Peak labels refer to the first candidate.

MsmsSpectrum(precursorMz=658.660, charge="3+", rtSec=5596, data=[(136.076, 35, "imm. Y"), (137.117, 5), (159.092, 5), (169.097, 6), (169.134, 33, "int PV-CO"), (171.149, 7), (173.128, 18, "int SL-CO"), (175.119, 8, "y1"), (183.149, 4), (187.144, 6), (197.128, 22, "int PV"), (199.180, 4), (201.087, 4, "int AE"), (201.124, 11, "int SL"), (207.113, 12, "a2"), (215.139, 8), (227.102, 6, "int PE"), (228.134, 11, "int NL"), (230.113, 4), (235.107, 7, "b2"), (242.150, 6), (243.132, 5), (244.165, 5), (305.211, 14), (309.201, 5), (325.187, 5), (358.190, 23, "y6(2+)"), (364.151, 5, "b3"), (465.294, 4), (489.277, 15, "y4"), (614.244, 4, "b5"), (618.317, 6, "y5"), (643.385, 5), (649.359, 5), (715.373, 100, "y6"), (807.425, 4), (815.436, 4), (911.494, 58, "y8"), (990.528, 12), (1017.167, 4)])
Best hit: YAEYSFTSLPVPESNLR picked at isotope +1 [0.90]
Modified residues: none; Calculated mass: 1971.9578 Da; Bonds covered: 8 of 16; Protein's organism: Homo sapiens; Measured neutral mass: 1972.958 Da (M+1 peak)

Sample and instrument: The analysed material came from Homo sapiens. Conditions of this sample: material: cultured cells; fraction: HILIC fraction 9. Digestion: trypsin. Dissociation method: HCD.